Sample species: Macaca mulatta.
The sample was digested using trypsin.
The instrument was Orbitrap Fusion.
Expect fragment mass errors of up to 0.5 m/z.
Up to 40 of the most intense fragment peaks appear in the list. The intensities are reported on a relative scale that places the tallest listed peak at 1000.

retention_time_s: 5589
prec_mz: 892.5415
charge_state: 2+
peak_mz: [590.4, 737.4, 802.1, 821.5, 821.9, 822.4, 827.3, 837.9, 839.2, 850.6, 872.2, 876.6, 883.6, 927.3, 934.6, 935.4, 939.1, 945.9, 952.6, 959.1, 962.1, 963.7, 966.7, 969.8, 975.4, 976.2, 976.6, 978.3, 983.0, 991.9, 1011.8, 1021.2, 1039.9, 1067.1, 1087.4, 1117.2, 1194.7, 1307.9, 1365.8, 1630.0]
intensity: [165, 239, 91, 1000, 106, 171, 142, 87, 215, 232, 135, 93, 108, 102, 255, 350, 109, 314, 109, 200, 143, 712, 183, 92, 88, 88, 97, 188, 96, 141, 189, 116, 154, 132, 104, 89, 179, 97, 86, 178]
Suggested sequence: (+304.21)-TALFILPSEGK(+304.21)
Posterior probability: 99%
Modifications: a TMTpro tag on the N-terminus and a TMTpro tag on K11
Chemical formula: C71[13C]14H140N14[15N]4O22
Theoretical neutral mass: 1783.0741 Da
Precursor mass error: -3.1 ppm
Share of listed intensity explained: 40%
Cleavages seen: 5 of 10
Neutral mass: 1783.068 Da
Termini: one end was not made by the enzyme
Fragment assignments: 821.5 (y5) | 934.6 (y6) | 1194.7 (y8) | 1307.9 (y9) | 590.4 (b3) | 737.4 (b4) | 850.6 (b5) | 963.7 (b6) | 883.6 (prec-H2O++)